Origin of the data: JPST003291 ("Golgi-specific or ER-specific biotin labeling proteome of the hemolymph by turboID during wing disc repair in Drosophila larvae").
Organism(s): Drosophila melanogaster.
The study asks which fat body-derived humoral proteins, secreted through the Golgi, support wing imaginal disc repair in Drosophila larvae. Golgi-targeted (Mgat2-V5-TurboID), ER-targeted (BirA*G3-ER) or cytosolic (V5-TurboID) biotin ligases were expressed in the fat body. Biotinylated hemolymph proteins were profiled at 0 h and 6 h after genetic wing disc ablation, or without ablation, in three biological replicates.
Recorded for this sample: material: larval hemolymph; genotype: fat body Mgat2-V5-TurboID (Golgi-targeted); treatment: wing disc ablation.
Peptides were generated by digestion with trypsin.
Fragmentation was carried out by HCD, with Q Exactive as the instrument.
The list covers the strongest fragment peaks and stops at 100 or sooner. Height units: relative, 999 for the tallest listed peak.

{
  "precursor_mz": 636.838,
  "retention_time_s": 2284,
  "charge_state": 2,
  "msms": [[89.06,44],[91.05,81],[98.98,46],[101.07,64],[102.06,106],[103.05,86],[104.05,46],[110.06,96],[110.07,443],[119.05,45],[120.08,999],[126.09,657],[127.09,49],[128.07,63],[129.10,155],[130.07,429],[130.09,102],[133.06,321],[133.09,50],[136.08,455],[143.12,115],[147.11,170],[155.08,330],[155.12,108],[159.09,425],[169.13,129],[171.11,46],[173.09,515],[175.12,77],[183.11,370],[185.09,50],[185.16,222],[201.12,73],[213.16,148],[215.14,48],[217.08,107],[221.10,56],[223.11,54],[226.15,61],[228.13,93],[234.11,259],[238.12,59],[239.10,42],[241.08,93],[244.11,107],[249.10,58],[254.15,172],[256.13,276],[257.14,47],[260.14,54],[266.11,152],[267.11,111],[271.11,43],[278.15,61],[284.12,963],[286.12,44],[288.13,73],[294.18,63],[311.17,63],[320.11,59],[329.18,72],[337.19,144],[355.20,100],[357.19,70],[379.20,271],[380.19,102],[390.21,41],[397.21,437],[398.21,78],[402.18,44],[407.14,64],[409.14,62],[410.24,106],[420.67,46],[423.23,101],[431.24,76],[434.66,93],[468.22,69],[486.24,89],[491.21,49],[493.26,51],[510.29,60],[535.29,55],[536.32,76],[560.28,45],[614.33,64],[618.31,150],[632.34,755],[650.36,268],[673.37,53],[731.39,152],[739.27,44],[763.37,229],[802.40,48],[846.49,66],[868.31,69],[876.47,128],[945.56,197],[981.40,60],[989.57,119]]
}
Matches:
1) (+26.02)-EQLLMPGVTMK, 0.90
Bond coverage: 8 of 10
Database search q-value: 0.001
Species: Drosophila melanogaster
Measured neutral mass: 1271.661 Da
Peak labels:
- y(1), 147.11
- y(2), 278.15
- y(3), 379.20
- y(5), 535.29
- y(6), 632.34
- y(7), 763.37
- y(8), 876.47
- b(2), 284.12
- b(3), 397.21
- b(4), 510.29
- y(1)-H2O, 129.10
- y(1)-NH3, 130.09
- y(6)-H2O, 614.33
- b(2)-H2O, 266.11
- b(4)-NH3, 493.26
- a(1), 128.07
- a(2), 256.13
- internal PGV, 254.15
- internal MPG, 286.12
- internal PGVT, 355.20
- internal PGVTM, 486.24
- immonium Q, 101.07
- immonium E, 102.06
- immonium M, 104.05